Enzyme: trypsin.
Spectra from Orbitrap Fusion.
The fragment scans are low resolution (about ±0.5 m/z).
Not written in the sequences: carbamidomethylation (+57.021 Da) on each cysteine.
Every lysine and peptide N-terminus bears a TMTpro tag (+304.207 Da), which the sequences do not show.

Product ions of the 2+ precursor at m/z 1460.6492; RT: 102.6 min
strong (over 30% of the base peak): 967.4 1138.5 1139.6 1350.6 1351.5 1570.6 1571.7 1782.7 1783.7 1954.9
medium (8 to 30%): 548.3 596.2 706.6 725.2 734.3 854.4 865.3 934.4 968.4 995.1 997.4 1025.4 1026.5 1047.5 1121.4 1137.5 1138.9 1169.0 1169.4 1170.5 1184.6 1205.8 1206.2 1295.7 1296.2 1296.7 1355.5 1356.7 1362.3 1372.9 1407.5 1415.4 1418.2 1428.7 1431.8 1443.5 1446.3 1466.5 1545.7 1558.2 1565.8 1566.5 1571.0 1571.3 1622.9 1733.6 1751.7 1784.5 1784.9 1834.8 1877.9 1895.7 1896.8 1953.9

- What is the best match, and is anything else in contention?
  QDSVMCLPDSQWSDIEEFCNR (confidence 0.99)

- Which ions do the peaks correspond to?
  1782.7 (y14); 1783.7 (y14 isotope); 1350.6 (b9); 1570.6 (y12); 1138.5 (b7); 967.4 (y7); 1954.9 (b14 isotope); 1351.5 (b9 isotope); 1025.4 (b6); 548.3 (b2); 1355.5 (y10); 1953.9 (b14); 1751.7 (b12); 1356.7 (y10 isotope); 1169.4 (y9); 1896.8 (y15 isotope); 734.3 (b4); 968.4 (y7 isotope); 1895.7 (y15); 1121.4 (b7-NH3); 596.2 (y4); 1026.5 (b6 isotope); 1565.8 (b11); 1170.5 (y9 isotope); 854.4 (y6); 725.2 (y5); 865.3 (b5); 997.4 (a6)

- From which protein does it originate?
  Complement decay-accelerating factor (CD55, A0A1D5QPW5), residues 71 to 91; number of other genes with the same peptide: 1.

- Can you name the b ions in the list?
  b2, b4, b5, b6, b7, b9, b11, b12 and b14.